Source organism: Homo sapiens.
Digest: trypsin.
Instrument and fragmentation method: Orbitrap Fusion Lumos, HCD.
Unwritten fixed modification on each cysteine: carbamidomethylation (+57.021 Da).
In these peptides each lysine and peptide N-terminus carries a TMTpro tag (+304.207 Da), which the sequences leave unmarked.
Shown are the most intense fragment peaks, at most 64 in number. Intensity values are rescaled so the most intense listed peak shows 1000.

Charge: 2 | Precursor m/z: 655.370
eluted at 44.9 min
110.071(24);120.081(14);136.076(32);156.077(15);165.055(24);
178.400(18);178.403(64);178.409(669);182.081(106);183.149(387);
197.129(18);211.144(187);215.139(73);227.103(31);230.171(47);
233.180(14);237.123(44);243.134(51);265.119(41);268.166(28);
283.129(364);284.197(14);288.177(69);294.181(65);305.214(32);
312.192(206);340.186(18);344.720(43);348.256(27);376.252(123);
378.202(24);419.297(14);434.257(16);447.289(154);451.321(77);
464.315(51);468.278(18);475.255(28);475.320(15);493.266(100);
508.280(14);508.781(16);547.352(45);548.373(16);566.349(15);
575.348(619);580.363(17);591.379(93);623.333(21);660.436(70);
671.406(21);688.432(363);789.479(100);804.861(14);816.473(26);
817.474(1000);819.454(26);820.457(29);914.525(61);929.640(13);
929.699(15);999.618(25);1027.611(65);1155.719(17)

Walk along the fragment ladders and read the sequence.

The precursor at m/z 655.370 with charge 2+ has a neutral mass of 1308.725 Da.

y series read C-terminus first; origin at water plus a proton (19.018):
y1 182.081: +163.063 = Y
y2 283.129: +101.048 = T
y4 493.266: +210.137 = a gap, perhaps L/I + P
Interval from the last y ion to the full peptide (MH+): 816.47 = a gap (residues unknown)

b series, read from the N-terminus, starting from a proton (1.007):
b1 376.252: +375.245 = A with the terminal +304.21
b2 447.289: +71.037 = A
b3 575.348: +128.059 = Q
b4 688.432: +113.084 = L/I
b5 817.474: +129.042 = E
b6 914.525: +97.051 = P
b7 1027.611: +113.086 = L/I
Step from the final b ion to the whole peptide (MH+ - H2O): 264.11 = a gap, perhaps T + Y

Match = AAQLEPITY, mass (calc.) = 1308.725 Da. The ladders do not distinguish L from I.

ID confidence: secure, 99%
Interpreted peaks: immonium Y 136.08 | y1 182.08 | PI-CO internal 183.15 | IT-H2O internal 197.13 | PI internal 211.14 | IT internal 215.14 | EP internal 227.10 | LE internal 243.13 | y2-H2O 265.12 | y2 283.13 | PIT-H2O internal 294.18 | tag ion 305.21 | PIT internal 312.19 | LEP internal 340.19 | a1 348.26 | b1 376.25 | y3-H2O 378.20 | a2 419.30 | b2 447.29 | y4-H2O 475.26 | y4 493.27 | a3 547.35 | b3 575.35 | a4 660.44 | b4-NH3 671.41 | b4 688.43 | a5 789.48 | b5 817.47 | b6 914.53 | a7 999.62 | b7 1027.61